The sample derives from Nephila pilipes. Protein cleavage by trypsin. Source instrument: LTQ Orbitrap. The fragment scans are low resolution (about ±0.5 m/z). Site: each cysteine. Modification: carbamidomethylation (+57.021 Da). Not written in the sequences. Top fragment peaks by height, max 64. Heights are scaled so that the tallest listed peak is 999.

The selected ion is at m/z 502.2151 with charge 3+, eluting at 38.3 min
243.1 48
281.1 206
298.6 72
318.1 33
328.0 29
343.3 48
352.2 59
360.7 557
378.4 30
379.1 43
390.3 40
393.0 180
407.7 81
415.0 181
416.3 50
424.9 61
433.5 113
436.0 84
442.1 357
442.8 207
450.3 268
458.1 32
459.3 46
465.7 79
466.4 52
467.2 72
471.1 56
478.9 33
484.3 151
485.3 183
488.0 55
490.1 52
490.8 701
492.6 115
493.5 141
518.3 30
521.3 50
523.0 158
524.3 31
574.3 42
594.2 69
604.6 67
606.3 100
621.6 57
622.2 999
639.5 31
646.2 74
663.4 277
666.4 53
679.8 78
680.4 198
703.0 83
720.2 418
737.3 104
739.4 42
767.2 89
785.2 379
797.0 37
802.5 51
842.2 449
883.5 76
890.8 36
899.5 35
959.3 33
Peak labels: y3 = 318.1, y5 = 606.3, y6 = 663.4, y7 = 720.2, y7^2 = 360.7, y8^2 = 442.1, b4 = 523.0, b5 = 622.2, b6 = 785.2, b6^2 = 393.0, b7 = 842.2, b8 = 899.5, b8^2 = 450.3, b12^2 = 679.8, b6-18 = 767.2
Likeliest peptide: CQSFVYGGCQGNK 99%
Modified residues: only the fixed ones
Formula: C62H93N19O21S2
Monoisotopic mass: 1503.6235 Da
Intensity explained: 51%
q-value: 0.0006
Measured neutral mass: 1503.623 Da